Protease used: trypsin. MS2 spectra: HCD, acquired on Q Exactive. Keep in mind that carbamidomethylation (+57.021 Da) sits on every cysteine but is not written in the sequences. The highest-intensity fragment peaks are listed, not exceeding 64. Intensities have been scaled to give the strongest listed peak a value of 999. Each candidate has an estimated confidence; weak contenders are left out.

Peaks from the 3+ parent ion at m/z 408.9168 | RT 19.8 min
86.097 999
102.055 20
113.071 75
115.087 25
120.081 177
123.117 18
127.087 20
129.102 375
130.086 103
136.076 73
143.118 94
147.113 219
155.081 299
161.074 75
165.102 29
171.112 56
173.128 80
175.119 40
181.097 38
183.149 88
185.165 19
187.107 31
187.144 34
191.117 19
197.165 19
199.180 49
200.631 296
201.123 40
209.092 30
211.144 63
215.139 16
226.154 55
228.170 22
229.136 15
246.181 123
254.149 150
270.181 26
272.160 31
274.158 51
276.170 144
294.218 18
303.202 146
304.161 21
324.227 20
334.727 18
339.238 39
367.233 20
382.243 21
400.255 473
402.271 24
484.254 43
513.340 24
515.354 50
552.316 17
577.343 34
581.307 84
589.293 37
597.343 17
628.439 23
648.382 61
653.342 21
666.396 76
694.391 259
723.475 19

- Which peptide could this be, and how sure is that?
  EPFKPLLPGVK, probability 99%

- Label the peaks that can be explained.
  147.113: y1
246.181: y2
303.202: y3
400.255: y4
200.631: y4^2+
513.340: y5
723.475: y7
129.102: y1-18
130.086: y1-17
228.170: y2-18
382.243: y4-18
209.092: b2-18
484.254: b4-18
581.307: b5-18
694.391: b6-18
102.055: a1
127.087: int(PG-28)
155.081: int(PG)
183.149: int(PL-28)
211.144: int(PL)
226.154: int(KP)
254.149: int(PGV)
276.170: int(FK)
324.227: int(PLL)
339.238: int(KPL)
367.233: int(LPGV)
86.097: L/I immonium
120.081: F immonium